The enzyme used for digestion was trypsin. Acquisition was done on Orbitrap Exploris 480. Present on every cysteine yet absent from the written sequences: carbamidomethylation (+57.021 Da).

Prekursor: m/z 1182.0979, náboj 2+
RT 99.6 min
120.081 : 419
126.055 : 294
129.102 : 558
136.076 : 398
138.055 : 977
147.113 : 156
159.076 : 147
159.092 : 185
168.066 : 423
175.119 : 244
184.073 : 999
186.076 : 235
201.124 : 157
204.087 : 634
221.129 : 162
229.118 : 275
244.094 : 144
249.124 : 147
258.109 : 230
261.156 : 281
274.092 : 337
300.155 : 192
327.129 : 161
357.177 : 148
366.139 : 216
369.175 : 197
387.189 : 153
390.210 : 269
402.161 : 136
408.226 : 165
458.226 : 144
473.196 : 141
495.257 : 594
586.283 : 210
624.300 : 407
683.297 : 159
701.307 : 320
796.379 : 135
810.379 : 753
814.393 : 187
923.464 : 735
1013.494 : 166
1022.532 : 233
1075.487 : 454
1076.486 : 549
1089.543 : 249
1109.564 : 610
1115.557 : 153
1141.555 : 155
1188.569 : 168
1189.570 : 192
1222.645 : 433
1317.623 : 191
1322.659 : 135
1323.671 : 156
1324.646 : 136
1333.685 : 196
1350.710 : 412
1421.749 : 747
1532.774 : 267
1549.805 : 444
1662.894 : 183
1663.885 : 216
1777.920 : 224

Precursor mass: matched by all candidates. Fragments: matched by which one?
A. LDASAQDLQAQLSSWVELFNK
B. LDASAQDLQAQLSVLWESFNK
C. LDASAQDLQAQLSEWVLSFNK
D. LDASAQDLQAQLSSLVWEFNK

(B)
Matched b and y fragment ions: 20 for A, 24 for B, 21 for C and 20 for D.

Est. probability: 0.99
Annotation: 810.379 -> y6, 1421.749 -> y12, 923.464 -> y7, 1109.564 -> y9, 495.257 -> y4, 129.102 -> y1-18, 1549.805 -> y13, 1222.645 -> y10, 120.081 -> imm F, 1350.710 -> y11, 624.300 -> y5, 701.307 -> b7, 261.156 -> y2, 229.118 -> b2, 1532.774 -> y13-17, 1022.532 -> y8, 1777.920 -> y15, 1663.885 -> y14 13C, 586.283 -> b6, 369.175 -> b4-18, 1333.685 -> y11-17, 300.155 -> b3, 814.393 -> b8, 159.092 -> imm W, 1662.894 -> y14, 1013.494 -> b10, 408.226 -> y3, 683.297 -> b7-18, 201.124 -> a2, 1323.671 -> b13-18, 147.113 -> y1, 1141.555 -> b11, 387.189 -> b4, 357.177 -> int QDL, 159.076 -> int AS, 244.094 -> int QD, 458.226 -> b5, 402.161 -> int SAQD, 1324.646 -> b13-17, 796.379 -> b8-18